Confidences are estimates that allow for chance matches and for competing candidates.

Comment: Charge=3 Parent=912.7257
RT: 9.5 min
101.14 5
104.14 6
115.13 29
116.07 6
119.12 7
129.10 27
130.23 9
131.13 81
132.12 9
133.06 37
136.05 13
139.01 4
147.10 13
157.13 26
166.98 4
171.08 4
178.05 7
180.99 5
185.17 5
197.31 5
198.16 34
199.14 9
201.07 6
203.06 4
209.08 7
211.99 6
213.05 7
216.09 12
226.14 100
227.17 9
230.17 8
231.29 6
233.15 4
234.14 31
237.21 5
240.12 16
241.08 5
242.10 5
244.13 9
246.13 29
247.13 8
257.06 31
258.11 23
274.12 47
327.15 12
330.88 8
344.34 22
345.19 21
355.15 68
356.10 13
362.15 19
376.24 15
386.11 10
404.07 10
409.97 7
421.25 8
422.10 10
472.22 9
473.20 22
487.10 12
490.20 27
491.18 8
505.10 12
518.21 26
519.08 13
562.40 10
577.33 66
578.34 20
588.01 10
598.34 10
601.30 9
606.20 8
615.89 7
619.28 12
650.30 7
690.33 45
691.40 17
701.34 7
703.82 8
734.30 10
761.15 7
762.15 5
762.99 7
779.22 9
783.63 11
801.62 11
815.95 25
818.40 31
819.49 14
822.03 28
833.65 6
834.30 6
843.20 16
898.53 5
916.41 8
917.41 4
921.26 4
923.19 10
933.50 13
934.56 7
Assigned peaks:
  577.33 y5
  274.12 b2
  690.33 y6
  234.14 y2
  818.40 y7
  246.13 a2
  129.10 y1-H2O
  490.20 y4
  473.20 y4-NH3
  578.34 y5 13C
  362.15 y3
  691.40 y6 13C
  819.49 y7 13C
  933.50 y8
  147.10 y1
  136.05 imm. Y
  216.09 y2-H2O
  923.19 y15++
  472.22 y4-H2O
  491.18 y4 13C
  916.41 y8-NH3
  934.56 y8 13C
  762.99 y13++
  104.14 imm. M
  917.41 y8-NH3 13C
Peptide call: IC[Carbamidomethyl]PQEYTC[Carbamidomethyl]C[Carbamidomethyl]TTEMEDKLSQQSK
Confidence in the match: confident
Modified residues: carbamidomethylation on C2, carbamidomethylation on C8 and carbamidomethylation on C9
Monoisotopic mass: 2735.1547 Da
Explained intensity: 33%
Bond coverage: 11 of 21
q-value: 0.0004
Residues whose order the peaks leave open: I1-C2, P3-T7, T10-E14

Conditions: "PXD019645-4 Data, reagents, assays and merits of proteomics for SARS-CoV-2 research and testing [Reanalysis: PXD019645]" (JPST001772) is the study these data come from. Digestion of the proteins employed trypsin. Note that the instrument was Orbitrap Fusion Lumos. MS2 resolution: low (0.5 m/z tolerance).